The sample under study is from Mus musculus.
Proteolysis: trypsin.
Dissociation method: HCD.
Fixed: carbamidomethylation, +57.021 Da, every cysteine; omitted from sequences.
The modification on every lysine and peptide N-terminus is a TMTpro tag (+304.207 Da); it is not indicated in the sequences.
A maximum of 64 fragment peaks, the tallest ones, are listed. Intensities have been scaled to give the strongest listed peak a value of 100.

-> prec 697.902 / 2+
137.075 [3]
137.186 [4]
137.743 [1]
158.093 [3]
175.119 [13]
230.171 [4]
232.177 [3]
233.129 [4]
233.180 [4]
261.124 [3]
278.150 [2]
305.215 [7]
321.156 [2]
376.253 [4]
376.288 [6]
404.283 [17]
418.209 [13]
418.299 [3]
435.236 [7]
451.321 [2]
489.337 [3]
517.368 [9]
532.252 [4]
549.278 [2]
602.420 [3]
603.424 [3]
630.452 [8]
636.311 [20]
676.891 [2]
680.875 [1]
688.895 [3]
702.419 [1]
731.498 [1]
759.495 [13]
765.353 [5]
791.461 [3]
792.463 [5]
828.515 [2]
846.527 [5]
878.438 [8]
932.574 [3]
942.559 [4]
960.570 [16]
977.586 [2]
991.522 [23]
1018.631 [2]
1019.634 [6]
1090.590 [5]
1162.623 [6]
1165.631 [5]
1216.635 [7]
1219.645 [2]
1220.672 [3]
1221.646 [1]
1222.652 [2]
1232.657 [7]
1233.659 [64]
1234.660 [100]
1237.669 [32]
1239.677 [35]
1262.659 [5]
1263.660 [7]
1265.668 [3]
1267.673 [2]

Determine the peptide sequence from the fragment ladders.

Given a precursor m/z of 697.902 and a charge of 2+, the neutral mass equals 1393.789 Da.

We read the y series from the C-terminus, starting from water plus a proton (19.018):
y1 175.119: +156.101 = R
y3 435.236: +260.117 = a gap (could be L/I + M(+15.99), or P + Y, in either order)
y4 549.278: +114.042 = N
y5 636.311: +87.033 = S
y6 765.353: +129.042 = E
y7 878.438: +113.085 = L/I
y8 991.522: +113.084 = L/I
Step from the final y ion to the whole peptide (MH+): 403.27 = V with the terminal +304.21

b ions: N-terminus first, starting mass one proton (1.007):
b1 404.283: +403.276 = V with the terminal +304.21
b2 517.368: +113.085 = L/I
b3 630.452: +113.084 = L/I
b4 759.495: +129.043 = E
b5 846.527: +87.032 = S
b6 960.570: +114.043 = N
Delta mass, final b ion to full peptide (MH+ minus water): 416.22 = an unassigned stretch

Reading, N- to C-terminus: VLLESN[260.117]R (unresolved stretches are given as masses). Read L as L or I.

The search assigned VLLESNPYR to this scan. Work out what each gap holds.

The gap of 260.117 is PY, calculated 260.116.
Its calculated mass is 1393.789 Da, and the precursor gives 1393.789.

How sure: 0.99
Fragment matches: {"175.119": "y1 +R", "435.236": "y3 +PY", "549.278": "y4 +N", "636.311": "y5 +S", "765.353": "y6 +E", "878.438": "y7 +L", "991.522": "y8 +L", "404.283": "b1 +V", "517.368": "b2 +L", "630.452": "b3 +L", "759.495": "b4 +E", "846.527": "b5 +S", "960.570": "b6 +N", "158.093": "y1-NH3", "321.156": "y2-NH3", "418.209": "y3-NH3", "532.252": "y4-NH3", "828.515": "b5-H2O", "942.559": "b6-H2O", "376.288": "a1", "731.498": "a4", "932.574": "a6", "688.895": "prec-H2O^2", "305.215": "cleaved tag"}